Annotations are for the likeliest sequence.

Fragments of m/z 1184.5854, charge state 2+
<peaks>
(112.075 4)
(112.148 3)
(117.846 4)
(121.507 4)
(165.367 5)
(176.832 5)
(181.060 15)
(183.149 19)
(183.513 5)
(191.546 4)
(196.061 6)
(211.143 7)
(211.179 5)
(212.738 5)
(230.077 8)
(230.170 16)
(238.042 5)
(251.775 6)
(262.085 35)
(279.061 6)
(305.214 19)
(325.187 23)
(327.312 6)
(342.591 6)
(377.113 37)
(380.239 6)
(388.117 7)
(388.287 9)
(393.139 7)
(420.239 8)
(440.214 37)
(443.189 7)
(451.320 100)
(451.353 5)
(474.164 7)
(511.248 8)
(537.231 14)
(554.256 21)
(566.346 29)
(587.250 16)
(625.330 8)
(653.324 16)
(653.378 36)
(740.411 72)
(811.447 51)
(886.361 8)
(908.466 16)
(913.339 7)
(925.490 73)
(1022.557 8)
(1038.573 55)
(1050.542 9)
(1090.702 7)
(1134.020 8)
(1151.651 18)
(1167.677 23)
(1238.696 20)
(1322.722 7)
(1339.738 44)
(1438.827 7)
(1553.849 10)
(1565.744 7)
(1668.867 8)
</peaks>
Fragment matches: y1+ +K[TMTpro] (451.320), y2+ +D (566.346), y3+ +S (653.378), y4+ +S (740.411), y5+ +A (811.447), y6+ +N (925.490), y7+ +L (1038.573), y8+ +L (1151.651), y9+ +S (1238.696), y10+ +T (1339.738), b2+ +NM[Oxidation] (262.085), b3+ +D (377.113), b4+ +P (474.164), b5+ +L (587.250), y6-NH3+ (908.466), y10-NH3+ (1322.722), b8-NH3+ (913.339), int(PL-CO) (183.149), int(PL) (211.143), int(ND) (230.077), int(PLN) (325.187), int(DPLN) (440.214), int(NDNV) (443.189), int(PLNDN) (554.256), int(PLNDNV) (653.324), cleaved tag (305.214)
Shortlist:
#1 NM[Oxidation]DPLNDNVTSLLNASSDK[TMTpro], 99%
Mods: oxidation on M2 and a TMTpro tag on K19
Molecular formula: C91[13C]7H163N25[15N]2O38S
Calculated monoisotopic mass: 2367.1549 Da
Cleavages seen: 14 of 18
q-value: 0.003
Protein: Myosin-11 (Myh11, O08638)
Location: 595-613
Order not fixed by the main ion series: N1-M2, N6-V9

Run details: The material is from Mus musculus. Sample conditions: strain: C57BL/6J; genotype: wild type; mixed in run: ages 6, 15, 24 and 30 months. Protein digestion was performed with trypsin. For these measurements the instrument was Orbitrap Fusion Lumos.